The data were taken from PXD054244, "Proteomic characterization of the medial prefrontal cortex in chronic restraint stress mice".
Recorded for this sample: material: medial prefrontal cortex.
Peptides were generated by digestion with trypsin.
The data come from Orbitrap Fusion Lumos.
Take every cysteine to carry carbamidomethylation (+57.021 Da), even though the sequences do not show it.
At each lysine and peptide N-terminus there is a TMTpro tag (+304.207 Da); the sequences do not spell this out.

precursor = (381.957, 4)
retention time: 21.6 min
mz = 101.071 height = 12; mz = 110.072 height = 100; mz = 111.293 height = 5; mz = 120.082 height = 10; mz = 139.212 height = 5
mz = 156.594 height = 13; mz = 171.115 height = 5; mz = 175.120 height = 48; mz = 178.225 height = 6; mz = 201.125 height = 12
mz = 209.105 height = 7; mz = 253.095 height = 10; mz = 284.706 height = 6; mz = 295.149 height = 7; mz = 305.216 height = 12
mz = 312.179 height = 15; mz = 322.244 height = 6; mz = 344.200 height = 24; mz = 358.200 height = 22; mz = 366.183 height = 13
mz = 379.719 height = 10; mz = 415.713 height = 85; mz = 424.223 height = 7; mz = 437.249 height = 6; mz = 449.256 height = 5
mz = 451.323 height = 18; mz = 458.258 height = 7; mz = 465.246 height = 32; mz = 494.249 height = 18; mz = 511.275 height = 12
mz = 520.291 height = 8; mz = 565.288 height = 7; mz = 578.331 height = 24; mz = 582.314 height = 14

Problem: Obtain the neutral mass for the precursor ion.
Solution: Evaluating 4 × (m/z − 1.00728) gives 1523.799 Da.

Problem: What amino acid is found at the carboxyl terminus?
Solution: Residue: arginine (R).

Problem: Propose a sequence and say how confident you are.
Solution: CLHDIAQAHR [99%]

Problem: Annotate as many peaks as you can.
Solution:
- 101.07: immonium Q
- 110.07: immonium H
- 156.59: y(2)^2
- 175.12: y(1)
- 209.11: int(AH)
- 253.10: int(HD)
- 305.22: cleaved tag
- 312.18: y(2)
- 358.20: b(3)^2
- 415.71: b(4)^2
- 437.25: a(1)
- 465.25: b(1)
- 494.25: y(4)-NH3
- 511.28: y(4)
- 565.29: y(5)-NH3
- 578.33: b(2)
- 582.31: y(5)

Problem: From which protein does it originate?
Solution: Proline-rich AKT1 substrate 1 (Akt1s1, Q9D1F4), residues 61 to 70.

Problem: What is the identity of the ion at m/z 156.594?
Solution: At m/z 156.594: y(2)^2, corresponding to the last 2 residues (HR), charge 2+.